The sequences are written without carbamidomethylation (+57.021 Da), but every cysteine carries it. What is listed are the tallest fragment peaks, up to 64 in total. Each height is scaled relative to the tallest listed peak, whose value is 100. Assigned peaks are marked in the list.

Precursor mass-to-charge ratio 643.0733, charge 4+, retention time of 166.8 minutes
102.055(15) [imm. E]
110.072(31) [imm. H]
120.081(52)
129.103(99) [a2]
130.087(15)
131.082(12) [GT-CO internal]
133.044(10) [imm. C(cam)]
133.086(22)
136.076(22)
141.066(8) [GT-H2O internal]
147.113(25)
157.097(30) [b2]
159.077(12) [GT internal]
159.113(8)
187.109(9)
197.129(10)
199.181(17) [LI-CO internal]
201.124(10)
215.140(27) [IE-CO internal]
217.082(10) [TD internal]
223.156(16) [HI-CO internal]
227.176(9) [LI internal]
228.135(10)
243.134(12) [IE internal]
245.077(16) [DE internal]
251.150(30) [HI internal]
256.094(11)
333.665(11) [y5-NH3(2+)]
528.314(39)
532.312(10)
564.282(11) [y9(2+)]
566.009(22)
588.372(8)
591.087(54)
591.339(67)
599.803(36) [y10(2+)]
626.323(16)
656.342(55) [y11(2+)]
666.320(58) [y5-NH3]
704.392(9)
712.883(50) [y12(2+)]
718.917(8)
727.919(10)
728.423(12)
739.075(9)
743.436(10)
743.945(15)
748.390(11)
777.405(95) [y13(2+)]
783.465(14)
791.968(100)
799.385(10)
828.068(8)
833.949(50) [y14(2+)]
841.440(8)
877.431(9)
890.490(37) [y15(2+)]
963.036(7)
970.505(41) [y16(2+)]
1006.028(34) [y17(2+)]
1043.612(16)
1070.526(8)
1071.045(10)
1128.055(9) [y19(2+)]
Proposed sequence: GVGTDEACLIEILASRSNEHIRE 0.99
Mods: only the fixed ones; Formula: C106H177N33O39S; Calculated monoisotopic mass: 2568.2602 Da; Precursor error: +1.5 ppm; Intensity explained: 55%; Protein match: Annexin A11 (ANXA11, P50995); Organism: Homo sapiens; Observed mass: 2568.264 Da; Order not fixed by the main ion series: G1-V2, G3-T4, D5-E6, S15-E23

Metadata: This sample is of Homo sapiens origin. Conditions of this sample: method: Q Exactive, LC-MS/MS. Fragmented by HCD.